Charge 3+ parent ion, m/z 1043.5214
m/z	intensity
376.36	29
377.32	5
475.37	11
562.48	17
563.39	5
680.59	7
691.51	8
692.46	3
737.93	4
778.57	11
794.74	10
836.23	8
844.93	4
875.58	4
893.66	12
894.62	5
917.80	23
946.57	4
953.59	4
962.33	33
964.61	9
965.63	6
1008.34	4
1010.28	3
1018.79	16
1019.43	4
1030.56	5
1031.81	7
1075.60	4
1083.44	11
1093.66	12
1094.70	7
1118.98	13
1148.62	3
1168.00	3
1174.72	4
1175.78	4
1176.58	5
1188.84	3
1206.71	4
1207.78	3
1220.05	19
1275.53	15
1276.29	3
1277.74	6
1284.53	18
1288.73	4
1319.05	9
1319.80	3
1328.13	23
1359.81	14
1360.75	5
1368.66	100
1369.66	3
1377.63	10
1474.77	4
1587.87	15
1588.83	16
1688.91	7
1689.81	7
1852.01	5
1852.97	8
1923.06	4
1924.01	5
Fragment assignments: 376.36 [y1] | 377.32 [y1 iso1] | 475.37 [y2] | 562.48 [y3] | 563.39 [y3 iso1] | 691.51 [y4] | 692.46 [y4 iso1] | 737.93 [b13²⁺] | 778.57 [y5] | 794.74 [b14²⁺] | 836.23 [b15-H2O²⁺] | 844.93 [b15²⁺] | 875.58 [y6-H2O] | 893.66 [y6] | 894.62 [y6 iso1] | 917.80 [b16-H2O²⁺] | 946.57 [y7-H2O] | 962.33 [b17²⁺] | 964.61 [y7] | 965.63 [y7 iso1] | 1018.79 [b18²⁺] | 1030.56 [b8] | 1075.60 [y8-H2O] | 1083.44 [b19²⁺] | 1093.66 [y8] | 1094.70 [y8 iso1] | 1118.98 [b20²⁺] | 1174.72 [b10] | 1206.71 [y9] | 1220.05 [b22²⁺] | 1277.74 [y10] | 1284.53 [b23²⁺] | 1288.73 [b11] | 1359.81 [b12] | 1360.75 [b12 iso1] | 1377.63 [b25²⁺] | 1474.77 [b13] | 1587.87 [b14] | 1588.83 [b14 iso1] | 1688.91 [b15] | 1689.81 [b15 iso1] | 1852.01 [b16] | 1923.06 [b17] | 1924.01 [b17 iso1]
Call: [TMT6plex]-VLASDADEGSNADITYAIEADSESVK[TMT6plex]
Confidence in the match: confident
Formula: C127[13C]8H216N30[15N]2O52; Calculated mass: 3127.5450 Da; Error: -0.9 ppm; Source protein: Protocadherin Fat 1 (FAT1, Q14517); Position in protein: 2618-2643; Organism: Homo sapiens; Neutral mass: 3127.542 Da

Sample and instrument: Species: Homo sapiens. The sample: run type: fraction series; strain: Jurkat; material: cells; health: T-cell acute lymphoblastic leukemia cell line; time: 4 hours; tmt channels: vehicle (DMSO) x3, ALV1 1 µM, ALV2 1 µM; fraction: 18. Cleavage enzyme: trypsin. Which instrument and fragmentation? Orbitrap Fusion Lumos and CID. MS2 resolution: low (0.5 m/z tolerance).